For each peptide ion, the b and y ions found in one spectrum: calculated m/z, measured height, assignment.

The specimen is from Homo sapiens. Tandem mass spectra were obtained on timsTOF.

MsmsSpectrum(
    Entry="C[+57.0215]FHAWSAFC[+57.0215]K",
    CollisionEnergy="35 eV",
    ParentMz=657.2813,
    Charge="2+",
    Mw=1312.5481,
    ions={307.143: (457, "y2"), 445.165: (678, "b3"), 454.212: (578, "y3"), 516.202: (642, "b4"), 525.249: (371, "y4"), 612.281: (435, "y5"), 702.282: (385, "b5"), 789.314: (307, "b6"), 798.360: (706, "y6"), 860.351: (692, "b7"), 869.397: (999, "y7"), 1006.456: (93, "y8"), 1007.419: (549, "b8"), 1167.450: (385, "b9")}
)

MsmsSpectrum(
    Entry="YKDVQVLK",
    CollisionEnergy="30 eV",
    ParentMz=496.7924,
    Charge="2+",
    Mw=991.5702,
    ions={292.166: (216, "b2"), 359.265: (338, "y3"), 407.193: (91, "b3"), 506.261: (338, "b4"), 586.392: (232, "y5"), 634.320: (251, "b5"), 701.419: (999, "y6"), 733.388: (137, "b6"), 829.514: (133, "y7")}
)

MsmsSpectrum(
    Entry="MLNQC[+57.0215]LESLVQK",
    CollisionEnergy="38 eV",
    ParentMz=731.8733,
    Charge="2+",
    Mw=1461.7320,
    ions={245.132: (442, "b2"), 275.171: (704, "y2"), 359.175: (712, "b3"), 374.240: (352, "y3"), 487.324: (401, "y4"), 574.356: (565, "y5"), 647.264: (434, "b5"), 703.398: (958, "y6"), 760.348: (418, "b6"), 816.483: (401, "y7"), 976.513: (557, "y8"), 1089.507: (385, "b9"), 1104.572: (999, "y9"), 1218.615: (74, "y10")}
)